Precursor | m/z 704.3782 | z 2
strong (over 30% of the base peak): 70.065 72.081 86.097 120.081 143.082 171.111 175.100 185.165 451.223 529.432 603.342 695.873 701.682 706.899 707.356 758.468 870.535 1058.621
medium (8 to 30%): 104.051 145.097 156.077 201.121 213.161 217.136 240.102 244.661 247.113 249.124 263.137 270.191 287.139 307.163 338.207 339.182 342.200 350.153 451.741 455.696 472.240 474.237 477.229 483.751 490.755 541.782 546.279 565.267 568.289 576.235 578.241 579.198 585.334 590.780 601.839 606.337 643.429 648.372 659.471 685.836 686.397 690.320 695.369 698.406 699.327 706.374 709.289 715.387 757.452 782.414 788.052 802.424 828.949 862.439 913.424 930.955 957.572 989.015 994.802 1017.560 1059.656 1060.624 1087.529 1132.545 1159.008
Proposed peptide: AMFTSLDIQLLR - 90%
Mods: none
Elemental formula: C63H106N16O18S
Cleavages seen: 5 of 11
Taxon: Pseudomonas putida
Residues whose order the peaks leave open: A1-M2, D7-R12
Ions assigned:
* 86.097 = imm(L/I)
* 104.051 = imm(M)
* 120.081 = imm(F)
* 270.191 = y2-H2O
* 350.153 = b3
* 603.342 = y10(2+)
* 695.369 = parent-H2O(2+)
* 695.873 = parent-NH3(2+)
* 757.452 = y6
* 870.535 = y7
* 957.572 = y8
* 1058.621 = y9

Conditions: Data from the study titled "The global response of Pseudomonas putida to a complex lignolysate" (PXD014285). Species sampled: Pseudomonas putida KT2440. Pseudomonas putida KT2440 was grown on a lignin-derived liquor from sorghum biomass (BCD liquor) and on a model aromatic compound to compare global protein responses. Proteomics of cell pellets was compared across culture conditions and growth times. The peptides come from proteins digested with trypsin. The spectra were recorded on 6550 iFunnel Q-TOF LC/MS.